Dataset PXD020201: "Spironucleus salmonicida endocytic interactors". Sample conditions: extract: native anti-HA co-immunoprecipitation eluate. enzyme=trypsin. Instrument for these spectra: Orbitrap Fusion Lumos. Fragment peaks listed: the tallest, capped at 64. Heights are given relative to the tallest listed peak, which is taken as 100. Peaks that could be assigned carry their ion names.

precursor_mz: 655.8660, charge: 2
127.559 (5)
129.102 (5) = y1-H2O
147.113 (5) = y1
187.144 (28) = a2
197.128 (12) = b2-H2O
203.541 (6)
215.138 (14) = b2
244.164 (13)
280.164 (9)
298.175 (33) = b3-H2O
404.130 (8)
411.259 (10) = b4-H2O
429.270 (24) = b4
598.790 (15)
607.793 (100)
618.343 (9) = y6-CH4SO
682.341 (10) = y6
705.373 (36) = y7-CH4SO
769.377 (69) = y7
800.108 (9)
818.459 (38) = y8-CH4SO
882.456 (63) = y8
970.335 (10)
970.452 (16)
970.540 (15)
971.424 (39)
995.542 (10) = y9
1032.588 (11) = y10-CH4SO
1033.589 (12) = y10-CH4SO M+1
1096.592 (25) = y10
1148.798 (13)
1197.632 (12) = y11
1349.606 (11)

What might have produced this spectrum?
ITTLLSSM[Oxidation]SLTK [99%]

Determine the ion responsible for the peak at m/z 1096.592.
The peak at m/z 1096.592 comes from y10, that is, the last 10 residues (TLLSSMSLTK), charge 1+.

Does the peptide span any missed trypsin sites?
Missed cleavages: none.